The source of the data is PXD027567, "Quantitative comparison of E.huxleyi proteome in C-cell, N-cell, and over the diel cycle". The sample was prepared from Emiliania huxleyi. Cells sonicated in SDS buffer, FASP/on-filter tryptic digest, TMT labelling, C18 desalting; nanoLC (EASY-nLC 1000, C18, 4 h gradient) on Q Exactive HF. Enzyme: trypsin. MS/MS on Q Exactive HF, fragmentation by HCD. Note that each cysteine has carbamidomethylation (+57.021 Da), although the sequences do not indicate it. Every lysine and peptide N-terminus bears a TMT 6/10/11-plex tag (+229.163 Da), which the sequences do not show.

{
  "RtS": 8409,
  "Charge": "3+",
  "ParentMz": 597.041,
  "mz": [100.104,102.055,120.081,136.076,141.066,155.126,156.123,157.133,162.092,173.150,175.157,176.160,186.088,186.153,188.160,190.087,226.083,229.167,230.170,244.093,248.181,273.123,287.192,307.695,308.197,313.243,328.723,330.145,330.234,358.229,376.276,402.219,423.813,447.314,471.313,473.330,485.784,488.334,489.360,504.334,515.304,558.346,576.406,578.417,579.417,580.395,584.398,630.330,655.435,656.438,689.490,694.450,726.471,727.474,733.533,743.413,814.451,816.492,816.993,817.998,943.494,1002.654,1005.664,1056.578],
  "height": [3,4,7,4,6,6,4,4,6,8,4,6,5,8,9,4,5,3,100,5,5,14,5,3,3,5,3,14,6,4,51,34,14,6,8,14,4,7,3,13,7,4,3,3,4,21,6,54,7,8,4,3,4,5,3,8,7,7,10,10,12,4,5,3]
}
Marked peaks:
- imm(E), 102.06
- intact tag, 230.17
- b1, 287.19
- y1, 376.28
- b2, 402.22
- y3²⁺, 423.81
- y4²⁺, 488.33
- b3, 515.30
- y6²⁺, 580.40
- b4, 630.33
- y8²⁺, 694.45
- y2, 733.53
- b5, 743.41
- b6, 814.45
- b7, 943.49
- b8, 1056.58
Candidates:
#1 GDLDLAEIKK [99%]
Modifications: only the fixed ones
Formula: C72[13C]12H144N15[15N]3O23
Theoretical neutral mass: 1788.0965 Da
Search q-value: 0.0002
Organism: Emiliania huxleyi
Precursor neutral mass: 1788.101 Da